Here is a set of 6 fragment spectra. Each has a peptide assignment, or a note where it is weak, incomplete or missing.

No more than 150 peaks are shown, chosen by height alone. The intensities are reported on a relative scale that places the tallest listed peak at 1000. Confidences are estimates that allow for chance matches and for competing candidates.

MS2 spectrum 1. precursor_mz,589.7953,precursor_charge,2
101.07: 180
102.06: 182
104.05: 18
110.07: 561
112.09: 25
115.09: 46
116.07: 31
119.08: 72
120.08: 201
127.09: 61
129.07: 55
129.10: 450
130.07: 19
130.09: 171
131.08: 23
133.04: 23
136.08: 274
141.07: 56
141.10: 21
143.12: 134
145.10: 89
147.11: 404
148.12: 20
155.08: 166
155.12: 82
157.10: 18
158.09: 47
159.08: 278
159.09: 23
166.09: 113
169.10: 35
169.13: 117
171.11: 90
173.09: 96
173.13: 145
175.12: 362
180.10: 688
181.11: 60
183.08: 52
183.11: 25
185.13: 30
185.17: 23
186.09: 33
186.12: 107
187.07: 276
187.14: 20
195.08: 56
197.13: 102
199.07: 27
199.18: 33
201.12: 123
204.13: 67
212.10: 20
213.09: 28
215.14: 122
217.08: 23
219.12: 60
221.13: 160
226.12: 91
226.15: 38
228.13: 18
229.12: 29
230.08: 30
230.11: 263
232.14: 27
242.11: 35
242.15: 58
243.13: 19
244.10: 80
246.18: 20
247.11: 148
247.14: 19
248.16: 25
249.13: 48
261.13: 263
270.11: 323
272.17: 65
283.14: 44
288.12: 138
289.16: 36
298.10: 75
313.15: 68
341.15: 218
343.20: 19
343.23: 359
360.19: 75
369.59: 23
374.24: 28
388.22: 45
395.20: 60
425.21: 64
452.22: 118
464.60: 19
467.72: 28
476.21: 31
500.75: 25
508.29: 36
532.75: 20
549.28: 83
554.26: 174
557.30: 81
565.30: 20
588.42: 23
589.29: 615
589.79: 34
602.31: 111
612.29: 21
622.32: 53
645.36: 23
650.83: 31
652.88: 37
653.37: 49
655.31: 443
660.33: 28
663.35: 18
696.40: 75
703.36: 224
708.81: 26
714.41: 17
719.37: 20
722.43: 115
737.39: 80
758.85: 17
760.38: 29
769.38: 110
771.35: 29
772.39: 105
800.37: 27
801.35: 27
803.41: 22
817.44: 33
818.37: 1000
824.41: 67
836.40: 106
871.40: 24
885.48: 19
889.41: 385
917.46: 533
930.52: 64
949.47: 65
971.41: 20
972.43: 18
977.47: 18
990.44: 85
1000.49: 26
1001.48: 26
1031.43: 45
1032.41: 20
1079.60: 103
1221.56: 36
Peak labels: 104.05 (imm(M)), 129.10 (y_1-H2O), 130.09 (y_1-NH3), 147.11 (y_1), 148.12 (y_1 M+1), 197.13 (b_2-CH4SO), 246.18 (y_2), 261.13 (b_2), 343.23 (y_3), 360.19 (b_3), 500.75 (y_10-CH4SO²⁺), 532.75 (y_10²⁺), 557.30 (prec-CH4SO²⁺), 589.29 (prec²⁺), 602.31 (y_6), 703.36 (y_7), 771.35 (b_8-CH4SO), 801.35 (y_8-NH3), 917.46 (y_9), 1000.49 (y_10-CH4SO)
Plausible peptides:
1. IM[Oxidation]VDTGSDPVK picked at isotope +1 (almost certain)
Formula: C49H84N12O19S | Bonds covered: 8 of 10 | Measured neutral mass: 1177.576 Da (M+1 peak) | Order not shown by the fragments: G6-D8

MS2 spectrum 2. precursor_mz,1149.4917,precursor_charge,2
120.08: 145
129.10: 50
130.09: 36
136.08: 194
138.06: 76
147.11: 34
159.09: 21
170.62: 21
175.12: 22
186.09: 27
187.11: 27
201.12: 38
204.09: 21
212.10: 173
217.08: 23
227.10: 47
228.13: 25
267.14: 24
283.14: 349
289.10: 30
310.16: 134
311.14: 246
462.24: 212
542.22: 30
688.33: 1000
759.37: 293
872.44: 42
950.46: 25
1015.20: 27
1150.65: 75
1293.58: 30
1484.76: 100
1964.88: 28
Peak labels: 120.08 (imm(F)), 129.10 (y_1-H2O), 130.09 (y_1-NH3), 136.08 (imm(Y)), 147.11 (y_1), 159.09 (imm(W)), 217.08 (DT internal), 227.10 (PE internal), 283.14 (a_2), 289.10 (C[Carbamidomethyl]Q internal), 311.14 (b_2), 462.24 (y_3), 542.22 (PEWE internal), 688.33 (y_5), 759.37 (y_6), 872.44 (y_7)
Plausible peptides:
1. FYVDTC[Carbamidomethyl]GYC[Carbamidomethyl]QMLAPEWEK picked at isotope +1 (highly likely)
Formula: C103H145N23O31S3 | Bonds covered: 6 of 17 | Measured neutral mass: 2296.969 Da (M+1 peak) | Order not shown by the fragments: F1-Y2, V3-M11, P14-E15, W16-E17

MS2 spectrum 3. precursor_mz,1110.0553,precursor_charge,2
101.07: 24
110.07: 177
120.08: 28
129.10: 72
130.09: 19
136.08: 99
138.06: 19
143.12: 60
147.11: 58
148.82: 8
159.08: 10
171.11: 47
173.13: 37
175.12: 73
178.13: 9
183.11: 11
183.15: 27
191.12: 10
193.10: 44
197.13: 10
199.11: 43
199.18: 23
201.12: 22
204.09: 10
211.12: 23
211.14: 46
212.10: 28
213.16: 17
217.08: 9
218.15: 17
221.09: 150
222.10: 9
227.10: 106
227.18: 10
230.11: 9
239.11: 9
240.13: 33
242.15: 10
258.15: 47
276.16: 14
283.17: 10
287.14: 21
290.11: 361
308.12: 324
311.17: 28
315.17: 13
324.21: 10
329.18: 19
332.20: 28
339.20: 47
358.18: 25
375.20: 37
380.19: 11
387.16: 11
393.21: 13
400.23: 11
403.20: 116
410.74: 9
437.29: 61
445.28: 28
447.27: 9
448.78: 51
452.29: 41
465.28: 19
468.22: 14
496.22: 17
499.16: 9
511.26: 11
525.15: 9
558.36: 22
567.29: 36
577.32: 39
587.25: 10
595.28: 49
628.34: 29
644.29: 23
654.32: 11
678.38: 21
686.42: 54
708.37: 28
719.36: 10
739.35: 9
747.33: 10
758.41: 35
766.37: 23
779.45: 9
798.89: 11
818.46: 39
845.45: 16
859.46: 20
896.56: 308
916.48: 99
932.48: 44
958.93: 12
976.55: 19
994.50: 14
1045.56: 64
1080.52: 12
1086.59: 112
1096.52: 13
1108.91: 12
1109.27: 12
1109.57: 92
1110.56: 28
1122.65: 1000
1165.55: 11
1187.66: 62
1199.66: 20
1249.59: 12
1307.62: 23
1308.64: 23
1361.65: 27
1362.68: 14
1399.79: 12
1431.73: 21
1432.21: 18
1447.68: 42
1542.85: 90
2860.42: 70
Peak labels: 101.07 (imm(Q)), 129.10 (y_1-H2O), 130.09 (y_1-NH3), 143.12 (a_2), 147.11 (y_1), 171.11 (b_2), 242.15 (b_3), 258.15 (y_2-H2O), 276.16 (y_2), 311.17 (b_4-H2O), 329.18 (b_4), 511.26 (b_6-H2O), 577.32 (y_5), 644.29 (b_7), 818.46 (y_7)
Plausible peptides:
1. IGASAEDIVNNEWLQSTIEK picked at isotope +2 (more likely than not)
2. IGASAEDIVNN[Deamidated]EWLQSTIEK picked at isotope +1 (less likely)
Either deamidation, or the instrument picked a heavier isotope.
Measured neutral mass: 2218.096 Da (M+2 peak)

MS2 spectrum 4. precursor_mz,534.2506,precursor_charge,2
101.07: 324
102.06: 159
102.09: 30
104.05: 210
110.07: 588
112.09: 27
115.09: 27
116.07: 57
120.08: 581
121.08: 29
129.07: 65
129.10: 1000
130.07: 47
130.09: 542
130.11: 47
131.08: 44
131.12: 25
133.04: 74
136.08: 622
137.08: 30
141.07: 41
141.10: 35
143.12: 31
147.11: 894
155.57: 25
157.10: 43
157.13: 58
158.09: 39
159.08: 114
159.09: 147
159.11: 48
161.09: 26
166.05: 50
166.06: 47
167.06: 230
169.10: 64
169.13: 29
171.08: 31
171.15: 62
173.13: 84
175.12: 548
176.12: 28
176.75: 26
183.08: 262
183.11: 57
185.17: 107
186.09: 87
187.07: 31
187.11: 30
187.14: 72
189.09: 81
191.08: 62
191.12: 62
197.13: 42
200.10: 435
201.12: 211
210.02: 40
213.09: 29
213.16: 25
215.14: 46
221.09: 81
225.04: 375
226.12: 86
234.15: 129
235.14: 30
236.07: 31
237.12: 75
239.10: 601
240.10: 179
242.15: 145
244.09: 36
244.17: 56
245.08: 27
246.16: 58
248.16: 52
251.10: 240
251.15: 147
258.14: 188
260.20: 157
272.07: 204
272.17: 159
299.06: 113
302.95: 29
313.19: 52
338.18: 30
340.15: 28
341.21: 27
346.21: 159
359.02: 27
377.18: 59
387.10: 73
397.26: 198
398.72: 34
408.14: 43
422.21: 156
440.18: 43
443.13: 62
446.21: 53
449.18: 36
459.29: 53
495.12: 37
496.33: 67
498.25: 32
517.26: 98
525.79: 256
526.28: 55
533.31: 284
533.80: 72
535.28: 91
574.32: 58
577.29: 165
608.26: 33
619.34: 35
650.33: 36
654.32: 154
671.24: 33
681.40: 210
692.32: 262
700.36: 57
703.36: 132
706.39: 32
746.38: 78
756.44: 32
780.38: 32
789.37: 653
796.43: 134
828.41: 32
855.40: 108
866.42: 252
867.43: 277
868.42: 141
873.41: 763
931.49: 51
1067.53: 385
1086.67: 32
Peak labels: 101.07 (imm(Q)), 110.07 (imm(H)), 129.10 (y_1-H2O), 130.09 (y_1-NH3), 130.11 (y_1-H2O M+1), 147.11 (y_1), 260.20 (y_2), 272.07 (b_3), 341.21 (y_6²⁺), 387.10 (b_4), 397.26 (y_3), 398.72 (y_7²⁺), 496.33 (y_4), 671.24 (b_7), 681.40 (y_6), 796.43 (y_7)
Plausible peptides:
1. C[Pyro-carbamidomethyl]GADGQVHLK (more likely than not)
Measured neutral mass: 1066.487 Da

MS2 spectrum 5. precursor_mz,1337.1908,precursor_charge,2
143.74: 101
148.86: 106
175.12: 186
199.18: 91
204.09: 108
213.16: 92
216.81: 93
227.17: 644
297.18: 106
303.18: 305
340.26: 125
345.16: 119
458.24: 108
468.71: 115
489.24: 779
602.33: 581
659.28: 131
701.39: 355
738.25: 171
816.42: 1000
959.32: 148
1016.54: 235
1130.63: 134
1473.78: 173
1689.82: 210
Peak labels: 175.12 (y_1), 199.18 (a_2), 213.16 (VL internal), 227.17 (b_2), 303.18 (y_3), 340.26 (b_3), 345.16 (LAC[Carbamidomethyl] internal), 489.24 (y_5), 602.33 (y_6), 701.39 (y_7), 816.42 (y_8), 1016.54 (y_10), 1473.78 (y_14)
Plausible peptides:
1. LILAC[Carbamidomethyl]GGEAVNTTENLTVDVLGEAGR picked at isotope +1 (about even)
2. LILAC[Carbamidomethyl]GGEAVN[Deamidated]TTENLTVDVLGEAGR (less likely)
3. LILAC[Carbamidomethyl]GGEAVNTTEN[Deamidated]LTVDVLGEAGR (less likely)
Either deamidation, or the instrument picked a heavier isotope.
Measured neutral mass: 2672.367 Da (M+1 peak)

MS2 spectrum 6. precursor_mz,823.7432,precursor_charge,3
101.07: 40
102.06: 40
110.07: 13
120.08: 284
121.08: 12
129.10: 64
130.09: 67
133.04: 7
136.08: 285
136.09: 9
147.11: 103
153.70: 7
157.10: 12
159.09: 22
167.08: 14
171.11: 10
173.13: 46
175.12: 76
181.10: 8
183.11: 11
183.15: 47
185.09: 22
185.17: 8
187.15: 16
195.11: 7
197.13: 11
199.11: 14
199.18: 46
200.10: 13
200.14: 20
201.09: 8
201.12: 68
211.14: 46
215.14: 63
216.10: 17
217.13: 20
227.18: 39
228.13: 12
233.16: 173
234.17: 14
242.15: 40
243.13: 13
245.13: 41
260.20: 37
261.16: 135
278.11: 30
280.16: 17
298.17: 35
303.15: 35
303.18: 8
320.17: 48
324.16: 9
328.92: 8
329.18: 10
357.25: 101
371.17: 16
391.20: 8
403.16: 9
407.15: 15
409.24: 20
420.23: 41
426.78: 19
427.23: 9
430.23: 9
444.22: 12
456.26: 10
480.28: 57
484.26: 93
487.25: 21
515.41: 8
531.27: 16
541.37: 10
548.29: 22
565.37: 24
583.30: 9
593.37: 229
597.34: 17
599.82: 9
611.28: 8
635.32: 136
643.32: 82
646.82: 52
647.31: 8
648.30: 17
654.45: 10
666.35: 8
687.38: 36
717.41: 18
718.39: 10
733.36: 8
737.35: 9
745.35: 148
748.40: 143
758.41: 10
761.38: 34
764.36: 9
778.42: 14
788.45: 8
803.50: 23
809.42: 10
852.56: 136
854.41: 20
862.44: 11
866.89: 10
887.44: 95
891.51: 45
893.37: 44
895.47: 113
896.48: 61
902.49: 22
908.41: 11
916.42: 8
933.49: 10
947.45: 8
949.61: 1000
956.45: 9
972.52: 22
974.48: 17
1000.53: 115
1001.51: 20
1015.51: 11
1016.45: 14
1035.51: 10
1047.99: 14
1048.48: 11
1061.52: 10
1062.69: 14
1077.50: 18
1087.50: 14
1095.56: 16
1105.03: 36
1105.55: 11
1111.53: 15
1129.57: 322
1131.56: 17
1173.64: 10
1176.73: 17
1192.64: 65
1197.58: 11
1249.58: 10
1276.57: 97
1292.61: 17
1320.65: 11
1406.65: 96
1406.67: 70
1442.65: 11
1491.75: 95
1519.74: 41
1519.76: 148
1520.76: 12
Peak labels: 101.07 (imm(Q)), 102.06 (imm(E)), 110.07 (imm(H)), 120.08 (imm(F)), 121.08 (imm(F) M+1), 129.10 (y_1-H2O), 130.09 (y_1-NH3), 133.04 (imm(C(cam))), 147.11 (y_1), 233.16 (a_2), 234.17 (a_2 M+1), 260.20 (y_2), 261.16 (b_2), 329.18 (LSQ internal), 420.23 (y_3), 531.27 (y_4-NH3), 548.29 (y_4), 635.32 (y_5), 748.40 (y_6), 895.47 (y_7), 1047.99 (y_18²⁺), 1048.48 (y_18²⁺ M+1), 1105.03 (b_19²⁺), 1111.53 (b_10-H2O), 1192.64 (y_10), 1276.57 (b_11), 1442.65 (b_13-H2O)
Plausible peptides:
1. LFLTSEAHDDFPSIFLSQC[Carbamidomethyl]LK picked at isotope +1 (almost certain)
Formula: C113H170N26O34S | Bonds covered: 10 of 20 | Measured neutral mass: 2468.208 Da (M+1 peak) | Order not shown by the fragments: L1-F2, T4-F11, P12-I14

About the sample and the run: The sample was sourced from Trypanosoma brucei. Digestion protease: trypsin. Which instrument? Q Exactive. The peak lists were processed by MaxQuant, which moves fragments of known charge to their 1+ m/z.